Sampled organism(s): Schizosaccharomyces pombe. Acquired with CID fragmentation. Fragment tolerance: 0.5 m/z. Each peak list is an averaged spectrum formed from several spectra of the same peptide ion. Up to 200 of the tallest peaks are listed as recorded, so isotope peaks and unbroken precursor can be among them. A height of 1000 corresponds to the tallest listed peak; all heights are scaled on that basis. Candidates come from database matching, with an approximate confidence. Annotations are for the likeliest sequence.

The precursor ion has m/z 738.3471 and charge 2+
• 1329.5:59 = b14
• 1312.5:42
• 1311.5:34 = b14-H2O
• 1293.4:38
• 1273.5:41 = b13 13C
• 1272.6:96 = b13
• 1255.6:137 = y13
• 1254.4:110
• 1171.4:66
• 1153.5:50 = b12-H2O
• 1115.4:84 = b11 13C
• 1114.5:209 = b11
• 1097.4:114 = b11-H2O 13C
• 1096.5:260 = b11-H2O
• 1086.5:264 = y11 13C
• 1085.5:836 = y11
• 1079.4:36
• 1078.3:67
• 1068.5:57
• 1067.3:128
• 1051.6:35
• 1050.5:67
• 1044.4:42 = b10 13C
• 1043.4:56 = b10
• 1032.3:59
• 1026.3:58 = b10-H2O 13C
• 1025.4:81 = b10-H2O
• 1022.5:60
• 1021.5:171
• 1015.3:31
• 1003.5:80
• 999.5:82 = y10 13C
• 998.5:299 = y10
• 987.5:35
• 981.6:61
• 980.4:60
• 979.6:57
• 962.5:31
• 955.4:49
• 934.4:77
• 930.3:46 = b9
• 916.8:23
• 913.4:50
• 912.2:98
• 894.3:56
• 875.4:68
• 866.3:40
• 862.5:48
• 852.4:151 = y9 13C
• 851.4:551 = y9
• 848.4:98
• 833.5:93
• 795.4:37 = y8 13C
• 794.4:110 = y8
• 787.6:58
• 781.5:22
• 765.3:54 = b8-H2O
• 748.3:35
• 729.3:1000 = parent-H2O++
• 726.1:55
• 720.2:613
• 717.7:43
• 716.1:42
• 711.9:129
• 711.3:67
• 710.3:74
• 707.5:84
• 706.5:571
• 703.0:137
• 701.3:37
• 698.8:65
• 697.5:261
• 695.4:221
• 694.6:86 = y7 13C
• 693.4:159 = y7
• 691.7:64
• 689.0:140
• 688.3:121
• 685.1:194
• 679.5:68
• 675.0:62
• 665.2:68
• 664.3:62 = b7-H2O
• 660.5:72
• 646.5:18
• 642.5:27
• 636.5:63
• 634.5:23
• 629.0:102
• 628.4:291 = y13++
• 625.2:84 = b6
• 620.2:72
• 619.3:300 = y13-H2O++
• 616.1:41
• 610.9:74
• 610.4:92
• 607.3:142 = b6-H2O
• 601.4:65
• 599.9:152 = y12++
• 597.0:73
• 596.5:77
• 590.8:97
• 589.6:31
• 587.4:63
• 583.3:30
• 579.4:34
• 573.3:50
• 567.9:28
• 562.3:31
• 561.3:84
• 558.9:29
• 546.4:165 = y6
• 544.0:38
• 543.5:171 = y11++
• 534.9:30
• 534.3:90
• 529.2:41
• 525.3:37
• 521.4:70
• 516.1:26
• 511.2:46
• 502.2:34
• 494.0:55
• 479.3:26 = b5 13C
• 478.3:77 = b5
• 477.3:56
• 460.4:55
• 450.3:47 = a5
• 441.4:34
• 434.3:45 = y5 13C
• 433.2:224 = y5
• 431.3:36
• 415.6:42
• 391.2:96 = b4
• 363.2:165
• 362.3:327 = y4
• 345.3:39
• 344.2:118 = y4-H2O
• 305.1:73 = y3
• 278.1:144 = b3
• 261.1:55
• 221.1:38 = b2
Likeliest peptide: GYGLSM[Oxidation]GTM[Oxidation]LAGTGK - 99%
Mods: oxidation on M6 and oxidation on M9
Chemical formula: C61H102N16O22S2
Calculated monoisotopic mass: 1474.6796 Da
Explained intensity: 50%
Cleavages seen: 13 of 14
Protein: Probable proteasome subunit beta type-5 (pts1, P30655)
Position in protein: 153-167
Order not shown by the fragments: G1-Y2